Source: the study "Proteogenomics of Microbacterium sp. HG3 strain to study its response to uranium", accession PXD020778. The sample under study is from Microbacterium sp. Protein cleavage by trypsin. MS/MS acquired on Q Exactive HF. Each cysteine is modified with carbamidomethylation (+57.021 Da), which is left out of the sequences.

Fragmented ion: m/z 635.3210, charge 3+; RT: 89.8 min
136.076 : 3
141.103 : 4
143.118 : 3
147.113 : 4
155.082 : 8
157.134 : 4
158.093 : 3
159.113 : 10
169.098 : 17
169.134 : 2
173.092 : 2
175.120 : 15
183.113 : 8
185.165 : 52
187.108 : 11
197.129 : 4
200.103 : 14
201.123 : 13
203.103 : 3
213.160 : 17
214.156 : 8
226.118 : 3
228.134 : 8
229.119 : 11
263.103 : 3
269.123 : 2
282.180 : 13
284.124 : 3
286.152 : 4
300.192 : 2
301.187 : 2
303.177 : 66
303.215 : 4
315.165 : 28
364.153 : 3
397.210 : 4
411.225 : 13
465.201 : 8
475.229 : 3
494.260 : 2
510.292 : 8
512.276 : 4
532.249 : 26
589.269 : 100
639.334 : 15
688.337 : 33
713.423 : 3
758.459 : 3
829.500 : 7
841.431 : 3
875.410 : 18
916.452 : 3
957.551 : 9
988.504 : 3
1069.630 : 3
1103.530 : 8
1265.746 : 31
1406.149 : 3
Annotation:
175.12: y1
303.18: y2
475.23: y4
532.25: y5
589.27: y6
688.34: y7
916.45: y9
229.12: b2
397.21: b4
510.29: b5
639.33: b6
841.43: b8
988.50: b9
1103.53: b10
158.09: y1-NH3
286.15: y2-NH3
201.12: a2
141.10: PA-CO internal
169.10: PA internal
203.10: TT internal
263.10: FD internal
282.18: PAL internal
284.12: DPA internal
364.15: TFD internal
411.23: PALE internal
465.20: TTFD internal
512.28: PALET internal
Matches:
- LDPALETTFDIVGGGDQR, 99%
Modified residues: none | Precursor error: +4.6 ppm | Explained intensity: 58% | Cleavages seen: 13 of 17 | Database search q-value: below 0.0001 | Precursor neutral mass: 1902.941 Da | Order taken from the database: L1-D2, P3-A4, G15-D16
Likely interfering peptide: VISVQIPVDKIGELIGPK (3+), giving y1 147.11, b2 213.16, b3 300.19, y3 301.19, y7 713.42, y10 1069.63, y12 1265.75